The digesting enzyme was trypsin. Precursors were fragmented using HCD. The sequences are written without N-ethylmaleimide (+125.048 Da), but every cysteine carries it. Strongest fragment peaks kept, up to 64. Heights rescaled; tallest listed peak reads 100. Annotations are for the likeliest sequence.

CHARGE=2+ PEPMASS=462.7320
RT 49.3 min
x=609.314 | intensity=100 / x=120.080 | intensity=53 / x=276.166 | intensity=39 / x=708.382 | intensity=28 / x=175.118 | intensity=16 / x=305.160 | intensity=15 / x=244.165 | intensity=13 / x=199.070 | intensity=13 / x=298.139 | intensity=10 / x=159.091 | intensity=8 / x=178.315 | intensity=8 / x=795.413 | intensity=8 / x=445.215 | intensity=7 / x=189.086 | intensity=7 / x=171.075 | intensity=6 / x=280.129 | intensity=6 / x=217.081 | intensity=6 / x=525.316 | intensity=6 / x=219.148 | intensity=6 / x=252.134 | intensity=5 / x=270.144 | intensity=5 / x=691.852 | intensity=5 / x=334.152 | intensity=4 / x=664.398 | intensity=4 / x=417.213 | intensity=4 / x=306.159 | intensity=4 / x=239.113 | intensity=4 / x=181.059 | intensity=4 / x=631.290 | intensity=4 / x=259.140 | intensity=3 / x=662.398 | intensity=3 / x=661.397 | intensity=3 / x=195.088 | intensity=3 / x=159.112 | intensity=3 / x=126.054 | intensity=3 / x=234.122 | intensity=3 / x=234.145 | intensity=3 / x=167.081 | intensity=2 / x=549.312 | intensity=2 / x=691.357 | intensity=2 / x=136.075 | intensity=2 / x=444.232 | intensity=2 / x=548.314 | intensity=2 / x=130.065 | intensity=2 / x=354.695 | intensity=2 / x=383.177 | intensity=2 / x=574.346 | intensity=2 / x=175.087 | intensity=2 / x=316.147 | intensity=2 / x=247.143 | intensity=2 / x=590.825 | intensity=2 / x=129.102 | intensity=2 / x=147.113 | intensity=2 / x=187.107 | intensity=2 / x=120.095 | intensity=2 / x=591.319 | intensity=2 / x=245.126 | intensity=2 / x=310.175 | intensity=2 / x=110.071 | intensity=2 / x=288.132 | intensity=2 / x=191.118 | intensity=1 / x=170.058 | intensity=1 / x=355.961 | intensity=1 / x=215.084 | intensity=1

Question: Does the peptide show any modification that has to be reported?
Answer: None.

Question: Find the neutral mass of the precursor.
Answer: 923.449 Da = 2 × (m/z − 1.00728).

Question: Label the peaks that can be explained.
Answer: 175.118 [y1 +R], 276.166 [y2 +T], 609.314 [y4 +FW], 305.160 [y4²⁺], 708.382 [y5 +V], 354.695 [y5²⁺], 795.413 [y6 +S], 217.081 [b2 +ES], 316.147 [b3 +V], 259.140 [y2-NH3], 444.232 [y3-H2O], 691.357 [y5-NH3], 199.070 [b2-H2O], 298.139 [b3-H2O], 631.290 [b5-H2O], 189.086 [a2], 159.112 [internal SV-CO], 187.107 [internal SV], 219.148 [internal VF-CO], 247.143 [internal VF], 288.132 [internal WT], 306.159 [internal FW-CO], 334.152 [internal FW], 120.080 [F immonium], 159.091 [W immonium]

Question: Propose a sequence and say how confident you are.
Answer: ESVFWTR (99%)

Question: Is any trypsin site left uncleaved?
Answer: The peptide contains none.

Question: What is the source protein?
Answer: GDP/GTP exchange factor Sec2p (Rt10032_c09g3883, A0A511KJ09, Rhodotorula toruloides), residues 826 to 832 (not unique: other genes encoding it, 2).